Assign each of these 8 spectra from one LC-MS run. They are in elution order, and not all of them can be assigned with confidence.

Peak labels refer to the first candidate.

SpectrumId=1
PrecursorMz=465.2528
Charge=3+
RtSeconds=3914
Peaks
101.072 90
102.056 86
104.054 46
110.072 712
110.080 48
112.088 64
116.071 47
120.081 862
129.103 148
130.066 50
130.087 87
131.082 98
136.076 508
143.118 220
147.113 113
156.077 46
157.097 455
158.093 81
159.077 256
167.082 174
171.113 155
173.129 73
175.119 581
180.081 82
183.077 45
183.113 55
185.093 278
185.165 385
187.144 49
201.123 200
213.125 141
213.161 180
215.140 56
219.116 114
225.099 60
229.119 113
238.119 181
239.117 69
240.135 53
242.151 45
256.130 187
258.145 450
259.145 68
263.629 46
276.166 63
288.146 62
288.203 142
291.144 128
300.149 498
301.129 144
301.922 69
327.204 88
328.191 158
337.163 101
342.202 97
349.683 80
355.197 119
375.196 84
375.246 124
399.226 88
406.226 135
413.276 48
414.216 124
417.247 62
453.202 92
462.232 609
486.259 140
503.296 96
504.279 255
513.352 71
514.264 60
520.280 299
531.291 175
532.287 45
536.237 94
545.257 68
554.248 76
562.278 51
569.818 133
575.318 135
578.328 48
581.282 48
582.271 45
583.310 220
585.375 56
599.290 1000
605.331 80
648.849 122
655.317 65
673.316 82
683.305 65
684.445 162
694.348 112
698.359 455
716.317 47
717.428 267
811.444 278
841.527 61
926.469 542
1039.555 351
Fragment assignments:
  599.290 y5+
  110.072 imm(H)
  462.232 y4+
  175.119 y1+
  926.469 y8+
  300.149 y5++
  698.359 y6+
  157.097 a2+
  258.145 int SAV
  185.165 int VL-CO
  1039.555 y9+
  520.280 y9++
  811.444 y7+
  185.093 b2+
  159.077 int SA
  143.118 int AV-CO
  583.310 b6+
  201.123 int LD-CO
  256.130 b3+
  238.119 b3-H2O+
  213.161 int VL
  167.082 b2-H2O+
  171.113 int AV
  406.226 y7++
  569.818 y10++
  291.144 y5-H2O++
  648.849 y12++
  355.197 b4+
  229.119 int LD
  131.082 int SA-CO
  342.202 int LDL
  399.226 int AVLD
  327.204 a4+
  102.056 imm(E)
  375.196 y3+
  158.093 y1-NH3+
  605.331 y11++
  349.683 y6++
  112.088 imm(R-NH3)
  225.099 int HS
  240.135 int SAV-H2O
  581.282 y5-H2O+
Call: PSAVLDLVHSAER
Confidence in the match: very high

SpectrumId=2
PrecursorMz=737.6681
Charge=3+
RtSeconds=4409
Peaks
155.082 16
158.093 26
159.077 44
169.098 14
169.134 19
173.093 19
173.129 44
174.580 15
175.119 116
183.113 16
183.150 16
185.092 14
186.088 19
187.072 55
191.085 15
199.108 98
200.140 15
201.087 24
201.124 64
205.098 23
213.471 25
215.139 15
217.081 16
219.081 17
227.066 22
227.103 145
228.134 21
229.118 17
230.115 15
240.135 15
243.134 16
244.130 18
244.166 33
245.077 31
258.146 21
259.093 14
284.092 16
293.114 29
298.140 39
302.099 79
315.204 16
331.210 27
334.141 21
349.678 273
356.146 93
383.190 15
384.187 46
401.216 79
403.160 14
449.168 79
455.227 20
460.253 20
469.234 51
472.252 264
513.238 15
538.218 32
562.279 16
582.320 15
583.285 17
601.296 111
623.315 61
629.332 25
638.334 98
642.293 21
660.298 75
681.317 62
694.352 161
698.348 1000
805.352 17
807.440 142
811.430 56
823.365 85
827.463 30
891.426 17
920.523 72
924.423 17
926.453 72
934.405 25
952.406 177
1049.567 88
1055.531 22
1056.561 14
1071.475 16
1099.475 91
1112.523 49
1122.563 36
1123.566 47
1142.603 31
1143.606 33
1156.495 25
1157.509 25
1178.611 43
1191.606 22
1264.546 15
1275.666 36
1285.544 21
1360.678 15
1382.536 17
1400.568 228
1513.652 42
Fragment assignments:
  698.348 y6+
  349.678 y6++
  472.252 y4+
  1400.568 b12+
  952.406 b8+
  227.103 int PE
  175.119 y1+
  601.296 y5+
  199.108 int PE-CO
  356.146 b3-NH3+
  1099.475 b9+
  823.365 b7+
  302.099 int EDG
  401.216 y3+
  449.168 int FGED
  660.298 b6+
  926.453 y8+
  201.124 int DI-CO
  681.317 y6-NH3+
  811.430 y7+
  187.072 int GE
  1112.523 y10+
  384.187 y3-NH3+
  159.077 int GE-CO
  1513.652 b13+
  298.140 int PEA
  245.077 int ED
  293.114 int YE
  158.093 y1-NH3+
  1156.495 b10+
  934.405 b8-H2O+
  201.087 int EA
  205.098 int FG
  227.066 int ED-H2O
  1285.544 b11+
  334.141 int EFG
  642.293 b6-H2O+
  258.146 b2+
  455.227 y4-NH3+
  173.093 int EA-CO
  583.285 y5-H2O+
  805.352 b7-H2O+
  229.118 int DI
  217.081 int ED-CO
  1071.475 a9+
  240.135 b2-H2O+
  169.098 int AP
  403.160 int DGT(-h2o)F
Call: KEDGT(-h2o)FYEFGEDIPEAPER
Confidence in the match: low
Other candidates: KED(-h2o)GTFYEFGEDIPEAPER (low)

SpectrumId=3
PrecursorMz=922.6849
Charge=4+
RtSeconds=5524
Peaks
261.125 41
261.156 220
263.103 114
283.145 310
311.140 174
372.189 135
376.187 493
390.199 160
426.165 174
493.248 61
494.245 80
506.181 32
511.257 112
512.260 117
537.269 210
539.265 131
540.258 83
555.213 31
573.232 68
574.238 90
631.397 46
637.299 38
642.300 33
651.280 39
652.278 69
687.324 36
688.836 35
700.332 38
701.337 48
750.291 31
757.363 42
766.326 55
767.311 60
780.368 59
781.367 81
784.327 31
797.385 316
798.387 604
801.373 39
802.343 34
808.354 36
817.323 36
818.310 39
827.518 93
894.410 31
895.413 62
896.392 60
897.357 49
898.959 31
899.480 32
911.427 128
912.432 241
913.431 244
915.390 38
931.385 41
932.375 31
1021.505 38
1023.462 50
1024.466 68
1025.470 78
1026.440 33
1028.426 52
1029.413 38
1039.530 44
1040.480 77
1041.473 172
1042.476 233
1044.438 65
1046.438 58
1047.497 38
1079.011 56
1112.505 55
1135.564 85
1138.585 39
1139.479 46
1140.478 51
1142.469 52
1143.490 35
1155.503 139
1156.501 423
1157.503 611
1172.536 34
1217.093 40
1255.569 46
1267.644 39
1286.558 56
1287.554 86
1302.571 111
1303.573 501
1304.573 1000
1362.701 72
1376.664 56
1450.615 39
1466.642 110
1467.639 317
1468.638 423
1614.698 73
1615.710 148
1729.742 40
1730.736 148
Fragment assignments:
  1135.564 y20++
  896.392 b8-NH3+
  1079.011 y19++
  1376.664 y12+
  766.326 b7+
  1028.426 b9+
  1142.469 b10+
  1255.569 b11+
  757.363 y13++
  1217.093 y21++
  1021.505 y18++
  637.299 b6+
  688.836 y12++
  898.959 y16++
Call: PNPNDVEFDNLYLDMNGIIHPC(cam)THPEDKPAPK
Confidence in the match: high

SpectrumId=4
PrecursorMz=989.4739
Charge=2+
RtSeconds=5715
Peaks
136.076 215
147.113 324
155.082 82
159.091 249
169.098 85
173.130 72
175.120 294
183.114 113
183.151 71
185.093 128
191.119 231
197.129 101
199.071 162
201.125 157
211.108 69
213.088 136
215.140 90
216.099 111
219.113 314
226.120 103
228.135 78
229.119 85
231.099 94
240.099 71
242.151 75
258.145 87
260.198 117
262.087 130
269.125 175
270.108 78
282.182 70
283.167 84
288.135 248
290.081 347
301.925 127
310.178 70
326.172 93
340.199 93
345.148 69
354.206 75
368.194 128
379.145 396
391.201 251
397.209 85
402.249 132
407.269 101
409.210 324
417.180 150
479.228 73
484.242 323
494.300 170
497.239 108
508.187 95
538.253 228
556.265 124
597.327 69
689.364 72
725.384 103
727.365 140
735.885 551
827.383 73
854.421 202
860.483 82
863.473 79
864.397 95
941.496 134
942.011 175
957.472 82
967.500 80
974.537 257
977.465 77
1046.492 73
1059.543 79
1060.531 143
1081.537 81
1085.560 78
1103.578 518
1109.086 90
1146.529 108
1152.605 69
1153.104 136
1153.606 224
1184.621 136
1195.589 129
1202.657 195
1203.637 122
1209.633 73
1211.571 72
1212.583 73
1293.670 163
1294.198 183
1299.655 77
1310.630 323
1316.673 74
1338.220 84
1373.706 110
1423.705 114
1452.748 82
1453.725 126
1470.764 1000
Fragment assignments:
  1470.764 y14+
  735.885 y14++
  1103.578 y10+
  379.145 b3+
  147.113 y1+
  219.113 b2+
  974.537 y9+
  191.119 a2+
  1202.657 y11+
  269.125 int PGN
  494.300 y4+
  727.365 y14-NH3++
  368.194 int PGNV
  1453.725 y14-NH3+
  260.198 y2+
  1373.706 y13+
  497.239 int PGNVE
  407.269 y3+
  508.187 b4+
  1452.748 y14-H2O+
  860.483 y8+
  1085.560 y10-H2O+
  1299.655 y12-NH3+
Call: AFC(cam)EPGNVENN(-nh3)GVLSFIK
Confidence in the match: low
Other candidates: AFC(cam)EPGNVEN(-nh3)NGVLSFIK (very low)

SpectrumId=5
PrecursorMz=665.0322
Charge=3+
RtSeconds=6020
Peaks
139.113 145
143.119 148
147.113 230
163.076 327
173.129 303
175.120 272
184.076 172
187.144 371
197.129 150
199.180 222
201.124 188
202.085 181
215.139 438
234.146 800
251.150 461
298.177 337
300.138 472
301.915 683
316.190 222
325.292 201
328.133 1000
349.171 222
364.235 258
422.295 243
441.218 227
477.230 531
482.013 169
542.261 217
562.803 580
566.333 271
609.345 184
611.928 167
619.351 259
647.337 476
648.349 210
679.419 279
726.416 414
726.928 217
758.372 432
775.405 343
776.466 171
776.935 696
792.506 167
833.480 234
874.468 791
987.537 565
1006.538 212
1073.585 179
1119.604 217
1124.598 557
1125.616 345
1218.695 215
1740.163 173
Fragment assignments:
  328.133 b3+
  234.146 y2+
  874.468 y9+
  776.935 y15++
  562.803 y11++
  987.537 y10+
  1124.598 y11+
  477.230 y5+
  647.337 y7+
  300.138 a3+
  251.150 int IH
  215.139 int LT
  758.372 y8-NH3+
  726.416 y14++
  187.144 int LT-CO
  775.405 y8+
  619.351 y12++
  364.235 int LIH
  833.480 y16++
  147.113 y1+
  441.218 b4+
  349.171 y3+
  1119.604 b10+
  542.261 b5+
  1218.695 b11+
  1006.538 b9+
  197.129 int LT-H2O
Call: C(pyrocam)AILTTLIHLVQGLGADSK
Confidence in the match: moderate

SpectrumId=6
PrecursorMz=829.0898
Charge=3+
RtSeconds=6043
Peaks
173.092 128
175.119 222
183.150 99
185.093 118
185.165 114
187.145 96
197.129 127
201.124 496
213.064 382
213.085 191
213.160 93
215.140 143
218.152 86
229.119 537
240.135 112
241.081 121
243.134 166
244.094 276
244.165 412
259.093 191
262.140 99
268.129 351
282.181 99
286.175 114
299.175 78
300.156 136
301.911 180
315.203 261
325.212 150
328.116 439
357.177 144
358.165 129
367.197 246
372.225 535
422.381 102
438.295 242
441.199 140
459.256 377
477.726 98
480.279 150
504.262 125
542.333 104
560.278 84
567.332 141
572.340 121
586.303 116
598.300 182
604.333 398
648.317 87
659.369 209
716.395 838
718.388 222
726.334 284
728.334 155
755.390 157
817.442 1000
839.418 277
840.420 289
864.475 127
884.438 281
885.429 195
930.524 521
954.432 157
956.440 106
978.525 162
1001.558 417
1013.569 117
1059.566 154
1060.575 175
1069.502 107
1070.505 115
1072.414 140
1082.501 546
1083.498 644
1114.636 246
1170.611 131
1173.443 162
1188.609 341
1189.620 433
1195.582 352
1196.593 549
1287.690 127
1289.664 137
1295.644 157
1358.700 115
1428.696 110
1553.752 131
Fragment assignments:
  817.442 y9+
  716.395 y8+
  1083.498 b10+ iso1
  1196.593 b11+ iso1
  1082.501 b10+
  372.225 y4+
  930.524 y10+
  201.124 y2-NH3+
  328.116 b3+
  1189.620 y12+ iso1
  459.256 y5+
  1195.582 b11+
  1188.609 y12+
  840.420 b8+ iso1
  726.334 b7+
  839.418 b8+
  315.203 y3+
  659.369 y7+
  213.085 b2+
  1060.575 y11+ iso1
  954.432 b9+
  1059.566 y11+
  357.177 int LDQ
  441.199 b4+
  1170.611 y12-H2O+
  1287.690 y13+
  572.340 y6+
  185.093 a2+
  586.303 y12-NH3++
  218.152 y2+
Call: DPDIGDLLDQLVEEITGSLSGPAK picked at isotope +3
Confidence in the match: very high

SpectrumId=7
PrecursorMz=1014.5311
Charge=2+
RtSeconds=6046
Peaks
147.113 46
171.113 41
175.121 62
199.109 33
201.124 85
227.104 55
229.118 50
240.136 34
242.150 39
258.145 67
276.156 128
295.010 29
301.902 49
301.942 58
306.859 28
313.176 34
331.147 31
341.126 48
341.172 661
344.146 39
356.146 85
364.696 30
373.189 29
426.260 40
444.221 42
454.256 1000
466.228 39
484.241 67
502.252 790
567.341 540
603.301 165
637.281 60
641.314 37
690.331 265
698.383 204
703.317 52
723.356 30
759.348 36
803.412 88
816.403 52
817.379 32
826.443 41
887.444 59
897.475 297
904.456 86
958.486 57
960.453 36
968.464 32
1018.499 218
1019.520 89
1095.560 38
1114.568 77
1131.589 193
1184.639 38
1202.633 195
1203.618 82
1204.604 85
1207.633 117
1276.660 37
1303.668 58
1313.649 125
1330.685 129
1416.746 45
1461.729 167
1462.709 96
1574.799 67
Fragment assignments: nothing assigned
Call: unidentified

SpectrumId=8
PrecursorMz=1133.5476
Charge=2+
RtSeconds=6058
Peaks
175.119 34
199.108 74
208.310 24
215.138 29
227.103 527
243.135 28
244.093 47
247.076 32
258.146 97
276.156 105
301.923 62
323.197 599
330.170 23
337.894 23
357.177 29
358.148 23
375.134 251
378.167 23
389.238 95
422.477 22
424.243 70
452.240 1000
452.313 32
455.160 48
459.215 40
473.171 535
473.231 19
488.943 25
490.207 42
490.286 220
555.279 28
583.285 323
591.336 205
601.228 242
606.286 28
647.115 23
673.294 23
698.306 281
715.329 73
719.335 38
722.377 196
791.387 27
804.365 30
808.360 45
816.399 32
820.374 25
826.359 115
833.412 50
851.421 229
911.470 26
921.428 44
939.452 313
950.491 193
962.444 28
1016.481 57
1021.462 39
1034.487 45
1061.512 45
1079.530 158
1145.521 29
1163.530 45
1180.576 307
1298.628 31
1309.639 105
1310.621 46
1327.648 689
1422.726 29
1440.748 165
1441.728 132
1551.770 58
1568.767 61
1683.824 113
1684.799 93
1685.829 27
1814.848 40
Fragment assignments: nothing assigned
Call: unassigned

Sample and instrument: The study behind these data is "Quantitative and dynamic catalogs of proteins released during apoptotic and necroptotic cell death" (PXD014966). The sample analysed here came from Homo sapiens. Conditions of this sample: time: 7 h; method: label-free. The digest was prepared with trypsin. Peptide fragmentation: HCD.